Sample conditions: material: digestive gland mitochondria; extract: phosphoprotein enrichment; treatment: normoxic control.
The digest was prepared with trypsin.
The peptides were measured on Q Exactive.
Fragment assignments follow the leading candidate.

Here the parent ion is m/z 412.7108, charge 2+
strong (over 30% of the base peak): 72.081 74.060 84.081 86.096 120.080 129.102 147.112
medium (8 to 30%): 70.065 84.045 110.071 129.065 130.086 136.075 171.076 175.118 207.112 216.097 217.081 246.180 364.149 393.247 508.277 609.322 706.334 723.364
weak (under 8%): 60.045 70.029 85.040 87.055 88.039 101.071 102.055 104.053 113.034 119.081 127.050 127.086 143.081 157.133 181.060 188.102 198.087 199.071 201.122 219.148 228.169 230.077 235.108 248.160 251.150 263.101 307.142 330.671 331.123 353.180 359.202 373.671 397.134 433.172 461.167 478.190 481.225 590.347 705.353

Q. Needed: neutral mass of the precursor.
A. In daltons, 823.407, from (m/z − 1.00728) × 2.

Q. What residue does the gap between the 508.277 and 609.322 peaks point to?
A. The difference is 101.045, which corresponds to threonine (T), residue mass 101.048.

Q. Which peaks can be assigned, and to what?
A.
72.081,Imm-V
74.060,a1+
84.081,Imm-K-NH3
87.055,Imm-N
88.039,Imm-D
120.080,Imm-F
129.102,y1-H2O+
130.086,y1-NH3+
147.112,y1+
188.102,a2+
198.087,b2-H2O+
199.071,b2-NH3+
216.097,b2+
217.081,int TD
228.169,y2-H2O+
235.108,int DF-CO
246.180,y2+
263.101,int DF
331.123,int NTD
353.180,y6-H2O++
364.149,int TDF
393.247,y3+
478.190,int NTDF
508.277,y4+
609.322,y5+
705.353,y6-H2O+
706.334,y6-NH3+
723.364,y6+

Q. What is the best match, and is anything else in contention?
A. TNTDFVK
Est. probability: 99%

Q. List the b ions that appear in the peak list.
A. b2.